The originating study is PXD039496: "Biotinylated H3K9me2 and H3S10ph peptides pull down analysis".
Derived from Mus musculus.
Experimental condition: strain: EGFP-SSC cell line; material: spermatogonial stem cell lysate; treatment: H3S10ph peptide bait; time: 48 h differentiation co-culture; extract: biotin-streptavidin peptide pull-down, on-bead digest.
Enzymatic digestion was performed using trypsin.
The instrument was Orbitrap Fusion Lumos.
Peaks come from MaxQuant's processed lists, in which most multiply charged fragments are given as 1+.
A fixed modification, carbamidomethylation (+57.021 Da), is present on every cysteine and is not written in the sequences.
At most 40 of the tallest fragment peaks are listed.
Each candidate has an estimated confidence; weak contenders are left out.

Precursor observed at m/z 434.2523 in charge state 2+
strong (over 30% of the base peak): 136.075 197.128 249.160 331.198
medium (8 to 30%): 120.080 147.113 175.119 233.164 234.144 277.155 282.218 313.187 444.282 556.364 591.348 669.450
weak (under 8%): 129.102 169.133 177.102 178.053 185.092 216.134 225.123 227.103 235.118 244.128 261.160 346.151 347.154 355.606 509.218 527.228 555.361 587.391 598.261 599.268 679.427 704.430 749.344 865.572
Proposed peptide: YLFIPSK
Estimated confidence: 99%
PTMs: none
Monoisotopic mass: 866.4902 Da
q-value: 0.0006
Species: Mus musculus
Cleavage: one end was not made by the enzyme
Order not shown by the fragments: none
Fragment assignments: {"immonium F": 120.080, "y1-H2O": 129.102, "immonium Y": 136.075, "y1": 147.113, "int(PS)": 185.092, "y2-H2O": 216.134, "int(LF-CO)": 233.164, "y2": 234.144, "a2": 249.160, "int(LF)": 261.160, "b2": 277.155, "y3-H2O": 313.187, "y3": 331.198, "y4": 444.282, "y5": 591.348, "y6": 704.430}